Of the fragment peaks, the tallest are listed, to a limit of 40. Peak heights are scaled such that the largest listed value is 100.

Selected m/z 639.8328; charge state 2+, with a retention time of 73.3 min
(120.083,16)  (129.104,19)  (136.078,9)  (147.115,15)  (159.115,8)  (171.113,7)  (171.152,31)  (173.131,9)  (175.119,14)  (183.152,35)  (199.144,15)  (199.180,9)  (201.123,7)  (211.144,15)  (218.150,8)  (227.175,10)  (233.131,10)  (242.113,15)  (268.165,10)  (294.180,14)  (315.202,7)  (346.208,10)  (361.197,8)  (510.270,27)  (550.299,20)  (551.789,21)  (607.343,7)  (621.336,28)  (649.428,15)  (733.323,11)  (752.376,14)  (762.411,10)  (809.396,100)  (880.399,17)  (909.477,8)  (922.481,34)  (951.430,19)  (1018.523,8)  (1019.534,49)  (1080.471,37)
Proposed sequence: ASTPLGMAGFGAAK
Conf.: 0.99
Formula: C56H91N15O17S | Bond coverage: 9 of 13 | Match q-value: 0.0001 | Taxon: Vibrio cholerae
Marked peaks:
(120.083,16) [F immonium]  (129.104,19) [?]  (136.078,9) [?]  (147.115,15) [y1]  (159.115,8) [?]  (171.113,7) [int. LG]  (171.152,31) [?]  (173.131,9) [?]  (175.119,14) [?]  (183.152,35) [?]  (199.144,15) [?]  (199.180,9) [?]  (201.123,7) [y2-17]  (211.144,15) [int. PL]  (218.150,8) [y2]  (227.175,10) [?]  (233.131,10) [?]  (242.113,15) [b3-18]  (268.165,10) [int. PLG]  (294.180,14) [?]  (315.202,7) [?]  (346.208,10) [y4]  (361.197,8) [?]  (510.270,27) [y11^2]  (550.299,20) [y6]  (551.789,21) [y12-18^2]  (607.343,7) [?]  (621.336,28) [y7]  (649.428,15) [?]  (733.323,11) [?]  (752.376,14) [y8]  (762.411,10) [?]  (809.396,100) [y9]  (880.399,17) [?]  (909.477,8) [?]  (922.481,34) [y10]  (951.430,19) [?]  (1018.523,8) [?]  (1019.534,49) [y11]  (1080.471,37) [?]

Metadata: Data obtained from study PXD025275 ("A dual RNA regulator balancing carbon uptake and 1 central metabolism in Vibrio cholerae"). Sampled organism(s): Vibrio cholerae O1 biovar El Tor str. N16961. Sample conditions: material: cell lysate immunoprecipitate; genotype: wild type with empty vector control; treatment: anti-FLAG pull-down; medium: LB; time: mid-log phase. Peptides were generated by digestion with trypsin. Instrument and fragmentation method: Q Exactive Plus, HCD.